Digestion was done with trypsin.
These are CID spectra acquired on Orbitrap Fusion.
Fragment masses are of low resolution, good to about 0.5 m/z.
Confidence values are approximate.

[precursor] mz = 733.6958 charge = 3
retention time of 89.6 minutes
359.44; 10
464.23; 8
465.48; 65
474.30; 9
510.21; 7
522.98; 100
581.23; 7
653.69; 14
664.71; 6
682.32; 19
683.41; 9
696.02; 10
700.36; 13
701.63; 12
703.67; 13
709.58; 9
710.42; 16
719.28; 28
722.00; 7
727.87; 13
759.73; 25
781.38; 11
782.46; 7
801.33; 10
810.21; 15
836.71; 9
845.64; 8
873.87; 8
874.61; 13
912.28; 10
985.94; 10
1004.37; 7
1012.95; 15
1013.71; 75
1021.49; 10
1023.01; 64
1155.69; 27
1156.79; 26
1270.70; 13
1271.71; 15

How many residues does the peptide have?
It has 17 residues.

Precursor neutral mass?
2198.066 Da, i.e. (m/z − 1.00728) × 3.

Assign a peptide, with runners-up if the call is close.
[+229.1629]-FSPRPDDTC[+57.0215]LVTAGYDR, probability 0.99

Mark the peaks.
ion	m/z
y4	510.21
y5	581.23
y6	682.32
y7	781.38
y10	1155.69
y11	1270.70
y16²⁺	912.28
b2	464.23
b4²⁺	359.44
b6²⁺	465.48
b7²⁺	522.98
b9²⁺	653.69
b11²⁺	759.73
b12²⁺	810.21
b13²⁺	845.64
b14²⁺	873.87
b16²⁺	1012.95
b4-NH3	700.36
b13-H2O²⁺	836.71
precursor-H2O³⁺	727.87
y6+i	683.41
y7+i	782.46

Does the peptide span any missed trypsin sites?
Zero missed sites.

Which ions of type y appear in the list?
y4, y5, y6, y7, y10, y11 and y16.

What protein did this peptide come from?
Guanine nucleotide-binding protein (PAPYR_234, A0ABQ8UVT2), residues 160 to 176.

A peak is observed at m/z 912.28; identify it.
At m/z 912.28: y16²⁺, corresponding to the last 16 residues (SPRPDDTCLVTAGYDR), charge 2+.